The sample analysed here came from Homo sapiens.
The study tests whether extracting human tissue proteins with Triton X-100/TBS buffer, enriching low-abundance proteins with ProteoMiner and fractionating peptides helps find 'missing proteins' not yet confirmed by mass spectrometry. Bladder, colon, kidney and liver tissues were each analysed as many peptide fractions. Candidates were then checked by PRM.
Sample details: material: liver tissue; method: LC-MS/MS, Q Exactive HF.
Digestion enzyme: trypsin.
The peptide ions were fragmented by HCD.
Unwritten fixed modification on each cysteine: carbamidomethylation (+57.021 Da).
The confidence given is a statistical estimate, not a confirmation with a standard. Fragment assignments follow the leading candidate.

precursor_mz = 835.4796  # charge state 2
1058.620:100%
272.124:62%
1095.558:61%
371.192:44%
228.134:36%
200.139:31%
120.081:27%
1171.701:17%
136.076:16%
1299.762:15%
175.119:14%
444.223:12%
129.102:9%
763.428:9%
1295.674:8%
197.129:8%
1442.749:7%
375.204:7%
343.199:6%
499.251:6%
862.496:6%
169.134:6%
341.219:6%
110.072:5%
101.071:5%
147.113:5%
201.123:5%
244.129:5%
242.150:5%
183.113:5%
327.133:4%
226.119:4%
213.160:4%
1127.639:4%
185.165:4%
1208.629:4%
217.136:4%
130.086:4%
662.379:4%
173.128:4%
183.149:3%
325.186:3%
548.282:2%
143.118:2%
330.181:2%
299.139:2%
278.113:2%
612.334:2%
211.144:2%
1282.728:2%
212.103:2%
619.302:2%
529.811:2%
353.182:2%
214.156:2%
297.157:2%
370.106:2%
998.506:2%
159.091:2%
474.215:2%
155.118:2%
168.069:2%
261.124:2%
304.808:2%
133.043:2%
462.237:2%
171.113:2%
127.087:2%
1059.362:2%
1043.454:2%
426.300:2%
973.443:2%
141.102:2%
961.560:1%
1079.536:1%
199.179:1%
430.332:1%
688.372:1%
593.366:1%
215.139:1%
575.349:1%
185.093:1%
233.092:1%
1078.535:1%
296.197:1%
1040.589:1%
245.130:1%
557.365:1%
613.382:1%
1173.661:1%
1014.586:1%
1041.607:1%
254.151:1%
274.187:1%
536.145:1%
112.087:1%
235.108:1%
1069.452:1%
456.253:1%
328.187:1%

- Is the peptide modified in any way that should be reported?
  Yes, the peptide carries carbamylation on the N-terminus.

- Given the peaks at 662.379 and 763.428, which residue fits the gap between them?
  Delta = 101.049; match: threonine (T) (residue mass 101.048).

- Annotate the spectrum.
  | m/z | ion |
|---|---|
| 1058.620 | y10 |
| 272.124 | b2 |
| 371.192 | b3 |
| 228.134 | int VQ |
| 200.139 | int VQ-CO |
| 1171.701 | y11 |
| 1299.762 | y12 |
| 175.119 | y1 |
| 763.428 | y7 |
| 197.129 | int PV |
| 343.199 | a3 |
| 499.251 | b4 |
| 862.496 | y8 |
| 169.134 | int PV-CO |
| 341.219 | int LVQ |
| 101.071 | imm Q |
| 201.123 | int VT |
| 244.129 | a2 |
| 242.150 | int QL |
| 183.113 | int VT-H2O |
| 213.160 | int LV |
| 185.165 | int LV-CO |
| 662.379 | y6 |
| 173.128 | int VT-CO |
| 183.149 | int LP-CO |
| 612.334 | b5 |
| 211.144 | int LP |
| 1282.728 | y12-NH3 |
| 529.811 | y10++ |
| 353.182 | b3-H2O |
| 214.156 | int QL-CO |
| 961.560 | y9 |
| 215.139 | int TI |
| 575.349 | y5 |
| 296.197 | int PVV |
| 245.130 | a2 isotope |
| 274.187 | y2 |
| 112.087 | imm R-NH3 |

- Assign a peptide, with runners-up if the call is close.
  1. [Carbamyl]-DLVQLPVVTSSTIVR [0.99]